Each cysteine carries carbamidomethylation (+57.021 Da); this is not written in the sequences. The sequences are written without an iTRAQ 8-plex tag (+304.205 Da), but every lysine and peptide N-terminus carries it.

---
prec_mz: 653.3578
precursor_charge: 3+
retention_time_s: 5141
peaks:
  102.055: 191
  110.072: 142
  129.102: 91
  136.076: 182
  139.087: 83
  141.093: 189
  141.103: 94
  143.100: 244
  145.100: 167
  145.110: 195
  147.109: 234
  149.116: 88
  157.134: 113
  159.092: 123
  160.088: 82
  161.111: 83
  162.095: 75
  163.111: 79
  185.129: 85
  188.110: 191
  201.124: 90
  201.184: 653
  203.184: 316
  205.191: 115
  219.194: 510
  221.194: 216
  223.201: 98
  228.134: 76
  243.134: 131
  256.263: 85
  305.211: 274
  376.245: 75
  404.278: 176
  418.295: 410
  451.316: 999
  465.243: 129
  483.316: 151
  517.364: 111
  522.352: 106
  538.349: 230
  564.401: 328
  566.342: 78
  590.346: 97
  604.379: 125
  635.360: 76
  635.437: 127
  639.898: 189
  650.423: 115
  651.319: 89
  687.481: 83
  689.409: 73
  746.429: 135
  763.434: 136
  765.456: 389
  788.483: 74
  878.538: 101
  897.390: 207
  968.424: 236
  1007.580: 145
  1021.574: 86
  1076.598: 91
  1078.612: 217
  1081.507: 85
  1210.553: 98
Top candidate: CWMDALELALK
Reliability: 0.99
Runners-up: none
PTMs: only the fixed ones; Molecular formula: C74[13C]14H144N20[15N]2O23S2; Intensity explained: 26%; Bonds covered: 9 of 10; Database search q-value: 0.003; Protein: Oxysterol-binding protein-related protein 8 (OSBPL8, Q9BZF1); Protein positions: 255-265; Species: Homo sapiens; Order taken from the database: M3-D4
Peaks accounted for: 451.316 is y_1 | 564.401 is y_2 | 305.211 is intact tag | 968.424 is b_5 | 897.390 is b_4 | 102.055 is imm E | 465.243 is b_1 | 635.437 is y_3 | 159.092 is imm W | 1210.553 is b_7 | 651.319 is b_2 | 1081.507 is b_6

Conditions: Material from Homo sapiens was analysed. Conditions of this sample: material: uterosacral ligament connective tissue. The proteins were cleaved with trypsin. Spectra were acquired on Q Exactive.